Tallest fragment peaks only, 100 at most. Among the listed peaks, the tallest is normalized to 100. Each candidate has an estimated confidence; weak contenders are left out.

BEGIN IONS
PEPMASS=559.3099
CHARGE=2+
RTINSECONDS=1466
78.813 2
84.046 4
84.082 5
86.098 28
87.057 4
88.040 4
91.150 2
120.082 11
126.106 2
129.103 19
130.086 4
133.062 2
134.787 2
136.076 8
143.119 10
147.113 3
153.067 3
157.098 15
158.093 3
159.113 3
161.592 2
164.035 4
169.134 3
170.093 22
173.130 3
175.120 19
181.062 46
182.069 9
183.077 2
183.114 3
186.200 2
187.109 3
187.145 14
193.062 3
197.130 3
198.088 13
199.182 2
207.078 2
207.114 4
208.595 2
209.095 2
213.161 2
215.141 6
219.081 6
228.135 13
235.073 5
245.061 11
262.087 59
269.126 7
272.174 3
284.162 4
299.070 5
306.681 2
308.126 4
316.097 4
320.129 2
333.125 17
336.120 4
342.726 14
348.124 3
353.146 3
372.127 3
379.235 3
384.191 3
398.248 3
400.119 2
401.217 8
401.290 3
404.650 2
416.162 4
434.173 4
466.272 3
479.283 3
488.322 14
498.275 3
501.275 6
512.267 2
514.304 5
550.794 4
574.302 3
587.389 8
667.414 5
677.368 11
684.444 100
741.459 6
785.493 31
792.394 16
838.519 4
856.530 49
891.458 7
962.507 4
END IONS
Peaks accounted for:
86.098	immonium L/I
87.057	a1
158.093	y1-NH3
159.113	int. VS-CO
169.134	int. PV-CO
175.120	y1
187.109	int. VS
197.130	int. PV
198.088	b2-CH4SO
219.081	int. M[Oxidation]A
245.061	b2-NH3
262.087	b2
269.126	b3-CH4SO
284.162	int. PVS
316.097	b3-NH3
320.129	int. M[Oxidation]AT
333.125	b3
342.726	y6^2+
401.290	y3
416.162	b4-H2O
434.173	b4
488.322	y4
550.794	parent-NH3^2+
587.389	y5
667.414	y6-NH3
684.444	y6
785.493	y7
838.519	y8-H2O
856.530	y8
Candidate: NM[Oxidation]ATPVSILR
ID confidence: 0.99
Formula: C47H84N14O15S
Theoretical neutral mass: 1116.5961 Da
Matched intensity: 54%
Bonds covered: 7 of 9
Protein match: Nucleoprotein (NP, A0A6G9JWQ2)
Location: 364-373
Organism: Influenza B
Peptide ends: one end was not made by the enzyme

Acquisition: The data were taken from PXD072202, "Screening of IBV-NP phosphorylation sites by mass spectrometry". Organisms in this study: Influenza B virus and Influenza B virus (B/Yamanashi/61/2008). The study asks how the cellular phosphatase PPM1G regulates influenza virus nucleoprotein (NP) phosphorylation, polymerization and degradation during viral replication. This dataset is a single in-gel digest run used to map phosphorylation sites on influenza B virus NP. The sample: strain: B/Yamanashi/61/2008; extract: in-gel tryptic digest. Protein digestion was performed with trypsin. The peptides were measured on Q Exactive.